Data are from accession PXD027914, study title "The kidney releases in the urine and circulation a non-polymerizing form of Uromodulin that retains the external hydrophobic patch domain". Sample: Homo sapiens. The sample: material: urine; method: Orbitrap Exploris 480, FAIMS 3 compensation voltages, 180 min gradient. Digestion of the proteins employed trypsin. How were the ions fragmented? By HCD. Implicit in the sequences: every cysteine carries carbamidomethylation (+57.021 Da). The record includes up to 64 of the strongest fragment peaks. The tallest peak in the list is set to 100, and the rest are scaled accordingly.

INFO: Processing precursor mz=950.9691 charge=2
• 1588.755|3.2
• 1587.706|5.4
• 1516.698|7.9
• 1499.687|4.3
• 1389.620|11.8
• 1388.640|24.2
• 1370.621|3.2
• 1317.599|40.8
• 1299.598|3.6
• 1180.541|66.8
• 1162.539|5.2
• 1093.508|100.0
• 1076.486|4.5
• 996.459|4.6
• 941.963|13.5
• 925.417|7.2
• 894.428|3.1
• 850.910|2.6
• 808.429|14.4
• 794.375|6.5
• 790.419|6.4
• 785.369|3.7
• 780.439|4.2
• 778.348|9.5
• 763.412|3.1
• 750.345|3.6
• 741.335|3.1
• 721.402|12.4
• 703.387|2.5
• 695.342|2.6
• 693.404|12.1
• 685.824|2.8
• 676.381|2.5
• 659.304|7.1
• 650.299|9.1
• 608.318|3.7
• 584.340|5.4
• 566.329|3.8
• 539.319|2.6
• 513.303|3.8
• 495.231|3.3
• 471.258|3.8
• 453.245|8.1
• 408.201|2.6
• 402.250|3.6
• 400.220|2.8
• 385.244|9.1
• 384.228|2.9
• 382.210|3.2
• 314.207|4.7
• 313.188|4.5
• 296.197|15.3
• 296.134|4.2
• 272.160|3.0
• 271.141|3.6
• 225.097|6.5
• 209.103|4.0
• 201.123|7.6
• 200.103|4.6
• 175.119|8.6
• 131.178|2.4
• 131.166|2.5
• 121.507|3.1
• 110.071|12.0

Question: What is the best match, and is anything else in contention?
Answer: LSIAQAHSPAFSCEQVR
Certainty: secure, 99%

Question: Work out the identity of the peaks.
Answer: imm(H) = 110.071, y1 = 175.119, internal-AQ = 200.103, b2 = 201.123, internal-AH = 209.103, internal-HS = 225.097, internal-AQA = 271.141, internal-SIA = 272.160, internal-AHS = 296.134, b3-18 = 296.197, internal-IAQ = 313.188, b3 = 314.207, b4 = 385.244, internal-SIAQ = 400.220, y3 = 402.250, internal-AQAH = 408.201, b9^2 = 453.245, b5 = 513.303, b6-18 = 566.329, b6 = 584.340, y11-18^2 = 650.299, y11^2 = 659.304, b13^2 = 685.824, a7 = 693.404, b7-18 = 703.387, b7 = 721.402, b14^2 = 750.345, y6 = 778.348, a8 = 780.439, y14-18^2 = 785.369, b8-18 = 790.419, y14^2 = 794.375, b8 = 808.429, y15^2 = 850.910, y16^2 = 894.428, y7 = 925.417, precursor-18^2 = 941.963, y8 = 996.459, y9-17 = 1076.486, y9 = 1093.508, y10-18 = 1162.539, y10 = 1180.541, y11-18 = 1299.598, y11 = 1317.599, y12-18 = 1370.621, y12 = 1388.640, b14 = 1499.687, y13 = 1516.698